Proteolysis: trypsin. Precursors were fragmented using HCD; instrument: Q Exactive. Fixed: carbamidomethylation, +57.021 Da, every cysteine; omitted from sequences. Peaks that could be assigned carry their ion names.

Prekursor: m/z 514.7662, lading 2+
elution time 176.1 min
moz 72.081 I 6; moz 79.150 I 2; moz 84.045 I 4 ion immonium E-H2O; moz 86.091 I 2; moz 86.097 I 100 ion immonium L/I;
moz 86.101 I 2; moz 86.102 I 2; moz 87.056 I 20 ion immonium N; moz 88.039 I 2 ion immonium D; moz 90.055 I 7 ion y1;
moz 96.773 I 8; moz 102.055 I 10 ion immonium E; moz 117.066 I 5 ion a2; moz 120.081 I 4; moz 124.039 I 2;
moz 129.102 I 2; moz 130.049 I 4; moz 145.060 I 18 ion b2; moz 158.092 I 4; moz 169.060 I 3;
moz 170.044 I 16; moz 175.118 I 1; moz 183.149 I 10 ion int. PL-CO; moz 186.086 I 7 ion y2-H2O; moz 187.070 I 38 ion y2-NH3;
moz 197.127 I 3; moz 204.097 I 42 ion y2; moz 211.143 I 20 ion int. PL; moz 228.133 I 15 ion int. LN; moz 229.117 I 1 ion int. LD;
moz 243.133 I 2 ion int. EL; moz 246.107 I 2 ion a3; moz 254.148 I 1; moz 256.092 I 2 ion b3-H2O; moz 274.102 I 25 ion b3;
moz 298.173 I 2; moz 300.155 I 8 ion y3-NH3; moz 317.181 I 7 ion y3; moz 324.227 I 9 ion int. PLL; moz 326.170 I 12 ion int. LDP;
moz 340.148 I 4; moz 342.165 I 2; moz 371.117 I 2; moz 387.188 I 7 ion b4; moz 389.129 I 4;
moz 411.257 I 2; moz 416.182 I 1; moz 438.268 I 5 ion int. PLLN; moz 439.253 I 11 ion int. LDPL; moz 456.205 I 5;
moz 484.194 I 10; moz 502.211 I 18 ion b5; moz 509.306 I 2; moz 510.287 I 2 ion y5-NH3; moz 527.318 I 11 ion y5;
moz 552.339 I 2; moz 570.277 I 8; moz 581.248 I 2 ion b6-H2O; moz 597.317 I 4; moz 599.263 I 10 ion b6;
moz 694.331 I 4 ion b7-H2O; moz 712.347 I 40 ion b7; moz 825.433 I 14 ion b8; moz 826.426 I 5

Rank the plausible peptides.
SGELDPLLNA (99%)

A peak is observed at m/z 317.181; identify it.
m/z 317.181 is identified as y3, representing the last 3 residues (LNA), charge 1+.

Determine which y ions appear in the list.
y1, y2, y3 and y5.

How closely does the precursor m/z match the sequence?
theoretical_mz=514.7666; error=-0.7 ppm.

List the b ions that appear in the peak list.
b2, b3, b4, b5, b6, b7 and b8.